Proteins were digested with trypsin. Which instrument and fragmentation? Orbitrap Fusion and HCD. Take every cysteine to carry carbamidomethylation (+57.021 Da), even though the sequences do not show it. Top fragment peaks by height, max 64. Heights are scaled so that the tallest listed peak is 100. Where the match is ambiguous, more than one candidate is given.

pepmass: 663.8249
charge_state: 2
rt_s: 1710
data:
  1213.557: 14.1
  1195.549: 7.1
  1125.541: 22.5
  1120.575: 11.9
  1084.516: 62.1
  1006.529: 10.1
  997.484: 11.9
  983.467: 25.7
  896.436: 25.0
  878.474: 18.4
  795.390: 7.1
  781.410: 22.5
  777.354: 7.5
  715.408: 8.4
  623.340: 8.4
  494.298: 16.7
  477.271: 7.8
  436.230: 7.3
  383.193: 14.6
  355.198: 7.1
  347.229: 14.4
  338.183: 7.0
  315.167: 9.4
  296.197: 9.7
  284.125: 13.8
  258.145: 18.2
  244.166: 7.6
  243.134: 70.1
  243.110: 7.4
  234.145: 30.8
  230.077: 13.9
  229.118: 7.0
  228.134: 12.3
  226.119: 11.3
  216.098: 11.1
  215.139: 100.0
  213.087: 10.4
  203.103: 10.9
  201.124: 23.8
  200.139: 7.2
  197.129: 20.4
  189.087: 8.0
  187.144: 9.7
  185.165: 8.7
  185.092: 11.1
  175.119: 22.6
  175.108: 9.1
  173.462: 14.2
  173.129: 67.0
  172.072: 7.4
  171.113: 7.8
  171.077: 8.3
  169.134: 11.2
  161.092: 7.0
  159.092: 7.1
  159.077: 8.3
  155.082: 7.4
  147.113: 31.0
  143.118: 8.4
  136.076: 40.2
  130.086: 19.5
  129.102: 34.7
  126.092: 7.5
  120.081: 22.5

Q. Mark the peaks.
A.
m/z 120.08: imm F
m/z 129.10: y1-H2O
m/z 130.09: y1-NH3
m/z 147.11: y1
m/z 159.08: GT internal
m/z 161.09: TS-CO internal
m/z 171.08: TS-H2O internal
m/z 173.13: IS-CO internal
m/z 189.09: TS internal
m/z 201.12: IS internal
m/z 215.14: a2
m/z 234.15: y2
m/z 243.13: b2
m/z 347.23: y3
m/z 477.27: y4-NH3
m/z 494.30: y4
m/z 623.34: y5
m/z 781.41: y7
m/z 896.44: y8
m/z 983.47: y9
m/z 1084.52: y10
m/z 1195.55: y11-H2O
m/z 1213.56: y11

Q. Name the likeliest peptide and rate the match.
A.
- LETSDGTEFISK	99%

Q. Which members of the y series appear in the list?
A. y1, y2, y3, y4, y5, y7, y8, y9, y10 and y11.

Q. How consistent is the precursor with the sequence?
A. Using the theoretical m/z of 663.8248, one obtains an error of +0.1 ppm.